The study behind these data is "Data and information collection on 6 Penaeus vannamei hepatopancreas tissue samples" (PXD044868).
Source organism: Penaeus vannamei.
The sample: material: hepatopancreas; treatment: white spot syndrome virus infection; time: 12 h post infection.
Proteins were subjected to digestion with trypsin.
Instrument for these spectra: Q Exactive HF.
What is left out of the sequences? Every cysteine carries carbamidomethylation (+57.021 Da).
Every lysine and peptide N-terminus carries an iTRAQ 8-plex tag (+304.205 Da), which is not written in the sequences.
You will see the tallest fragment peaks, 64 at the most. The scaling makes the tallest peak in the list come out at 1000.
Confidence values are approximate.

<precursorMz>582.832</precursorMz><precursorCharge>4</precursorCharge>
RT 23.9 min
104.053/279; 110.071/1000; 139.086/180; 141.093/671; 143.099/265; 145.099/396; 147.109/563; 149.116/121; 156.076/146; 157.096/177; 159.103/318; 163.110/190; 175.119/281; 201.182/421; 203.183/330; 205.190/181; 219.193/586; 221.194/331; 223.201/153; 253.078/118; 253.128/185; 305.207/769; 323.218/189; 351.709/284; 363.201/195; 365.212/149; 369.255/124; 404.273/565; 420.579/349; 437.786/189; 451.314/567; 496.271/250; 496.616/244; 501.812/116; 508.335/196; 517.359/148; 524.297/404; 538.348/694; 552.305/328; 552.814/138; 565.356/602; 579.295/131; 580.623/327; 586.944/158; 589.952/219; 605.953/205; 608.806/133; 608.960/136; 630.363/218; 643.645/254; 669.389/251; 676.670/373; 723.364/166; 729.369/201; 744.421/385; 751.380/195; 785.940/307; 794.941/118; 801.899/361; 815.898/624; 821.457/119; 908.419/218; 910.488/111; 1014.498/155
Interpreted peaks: imm M (104.053), imm H (110.071), b1 2+ (369.255), b5 3+ (420.579), b2 2+ (437.786), y1 (451.314), b7 3+ (496.616), b3 2+ (501.812), y2 (538.348), b5 2+ (630.363), y3 (669.389), b7 2+ (744.421), b8-H2O 2+ (785.940), b8 2+ (794.941), b9-H2O 2+ (821.457)
Sequence: KHQQEIDTAMSK
Certainty: 99%
PTMs: only the fixed ones
Molecular formula: C79[13C]21H170N27[15N]3O30S
Bond coverage: 9 of 11
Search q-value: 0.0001
Observed mass: 2327.299 Da